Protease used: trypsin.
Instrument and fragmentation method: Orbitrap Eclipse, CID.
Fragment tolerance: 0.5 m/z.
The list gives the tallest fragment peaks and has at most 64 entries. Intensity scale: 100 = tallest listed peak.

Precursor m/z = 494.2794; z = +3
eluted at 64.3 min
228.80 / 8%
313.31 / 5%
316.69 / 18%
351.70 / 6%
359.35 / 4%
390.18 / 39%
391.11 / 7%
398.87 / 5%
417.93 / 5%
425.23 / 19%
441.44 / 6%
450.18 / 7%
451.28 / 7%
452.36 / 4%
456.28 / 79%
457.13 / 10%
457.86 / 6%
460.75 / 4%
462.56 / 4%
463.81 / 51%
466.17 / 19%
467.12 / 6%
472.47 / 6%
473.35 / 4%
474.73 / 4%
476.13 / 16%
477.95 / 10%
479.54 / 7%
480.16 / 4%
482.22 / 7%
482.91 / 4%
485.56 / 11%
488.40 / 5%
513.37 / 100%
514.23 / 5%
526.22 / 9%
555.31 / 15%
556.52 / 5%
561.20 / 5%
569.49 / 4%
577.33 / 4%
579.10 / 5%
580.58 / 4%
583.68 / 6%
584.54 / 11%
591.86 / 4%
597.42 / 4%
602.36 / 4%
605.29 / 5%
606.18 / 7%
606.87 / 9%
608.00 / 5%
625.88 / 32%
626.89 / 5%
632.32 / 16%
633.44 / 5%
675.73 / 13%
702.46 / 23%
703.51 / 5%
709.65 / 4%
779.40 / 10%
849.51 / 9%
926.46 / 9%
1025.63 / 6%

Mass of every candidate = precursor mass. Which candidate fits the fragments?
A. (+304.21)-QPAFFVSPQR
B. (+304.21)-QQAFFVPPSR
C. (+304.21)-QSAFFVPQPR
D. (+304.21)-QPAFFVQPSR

B ((+304.21)-QQAFFVPPSR). Matched b and y ion counts: 1 for A, 14 for B, 0 for C and 2 for D.

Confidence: 99%
Labelled peaks:
513.37,b6^2
456.28,y4
463.81,b5^2
390.18,b4^2
702.46,y6
425.23,y7^2
316.69,b3^2
632.32,b3
555.31,y5
779.40,b4
457.13,y4 13C
849.51,y7
926.46,b5
228.80,y4^2
351.70,y6^2
1025.63,b6
703.51,y6 13C
633.44,b3 13C
460.75,y8^2